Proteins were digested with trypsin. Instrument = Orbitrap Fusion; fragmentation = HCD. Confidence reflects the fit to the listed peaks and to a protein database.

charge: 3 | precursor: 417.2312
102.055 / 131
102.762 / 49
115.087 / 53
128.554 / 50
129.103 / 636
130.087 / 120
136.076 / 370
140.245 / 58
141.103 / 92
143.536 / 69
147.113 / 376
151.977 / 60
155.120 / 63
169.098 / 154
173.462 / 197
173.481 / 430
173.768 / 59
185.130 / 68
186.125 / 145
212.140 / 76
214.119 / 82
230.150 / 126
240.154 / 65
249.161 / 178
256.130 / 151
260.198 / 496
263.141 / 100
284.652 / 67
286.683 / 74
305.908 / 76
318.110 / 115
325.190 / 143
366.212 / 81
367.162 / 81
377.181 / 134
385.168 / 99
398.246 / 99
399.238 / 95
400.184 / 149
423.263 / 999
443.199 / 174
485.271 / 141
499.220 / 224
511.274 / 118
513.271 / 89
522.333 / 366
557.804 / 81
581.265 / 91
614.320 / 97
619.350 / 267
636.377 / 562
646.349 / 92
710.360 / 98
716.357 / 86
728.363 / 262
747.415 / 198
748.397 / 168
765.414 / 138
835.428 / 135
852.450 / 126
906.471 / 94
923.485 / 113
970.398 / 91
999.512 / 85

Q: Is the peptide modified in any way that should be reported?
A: No.

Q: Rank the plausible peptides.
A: {"TKPASENVYLK": "near certain, 99%"}

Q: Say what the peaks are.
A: 147.113 y1+, 260.198 y2+, 423.263 y3+, 522.333 y4+, 636.377 y5+, 765.414 y6+, 852.450 y7+, 923.485 y8+, 230.150 b2+, 398.246 b4+, 485.271 b5+, 614.320 b6+, 728.363 b7+, 129.103 y1-H2O+, 130.087 y1-NH3+, 619.350 y5-NH3+, 747.415 y6-H2O+, 748.397 y6-NH3+, 835.428 y7-NH3+, 906.471 y8-NH3+, 212.140 b2-H2O+, 710.360 b7-H2O+, 141.103 internal-PA-CO, 169.098 internal-PA, 186.125 internal-NV-CO, 214.119 internal-NV, 256.130 internal-PAS, 263.141 internal-VY, 377.181 internal-NVY, 499.220 internal-PASEN, 102.055 imm E, 136.076 imm Y

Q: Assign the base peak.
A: Ion y3+ is the peak at m/z 423.263: the last 3 residues (YLK), charge 1+.